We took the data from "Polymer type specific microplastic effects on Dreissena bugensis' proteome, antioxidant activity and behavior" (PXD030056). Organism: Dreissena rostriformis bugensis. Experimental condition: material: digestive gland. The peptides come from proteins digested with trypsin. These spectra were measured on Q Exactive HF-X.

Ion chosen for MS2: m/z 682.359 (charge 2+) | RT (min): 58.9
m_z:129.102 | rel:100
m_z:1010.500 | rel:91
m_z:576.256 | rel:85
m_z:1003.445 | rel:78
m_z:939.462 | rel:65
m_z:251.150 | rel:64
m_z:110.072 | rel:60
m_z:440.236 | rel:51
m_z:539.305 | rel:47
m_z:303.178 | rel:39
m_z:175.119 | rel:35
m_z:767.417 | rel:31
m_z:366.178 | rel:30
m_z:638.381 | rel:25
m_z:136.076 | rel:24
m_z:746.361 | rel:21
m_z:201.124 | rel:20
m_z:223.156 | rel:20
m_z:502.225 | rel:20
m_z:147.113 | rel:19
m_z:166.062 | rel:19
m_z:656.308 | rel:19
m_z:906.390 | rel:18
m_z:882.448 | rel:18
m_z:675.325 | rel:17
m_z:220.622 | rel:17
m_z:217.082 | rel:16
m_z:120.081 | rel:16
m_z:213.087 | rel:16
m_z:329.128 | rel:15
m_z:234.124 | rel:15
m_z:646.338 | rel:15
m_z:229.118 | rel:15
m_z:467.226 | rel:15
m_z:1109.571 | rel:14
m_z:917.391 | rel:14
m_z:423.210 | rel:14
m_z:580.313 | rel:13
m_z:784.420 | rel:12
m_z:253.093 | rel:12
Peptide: SELHLVHWNTK
P(correct): 0.55
Not ruled out: none
Observed mass: 1362.703 Da
Interpreted peaks: 129.10 y1-H2O, 110.07 imm. H, 147.11 y1, 217.08 b2, 467.23 b4, 580.31 b5, 784.42 y6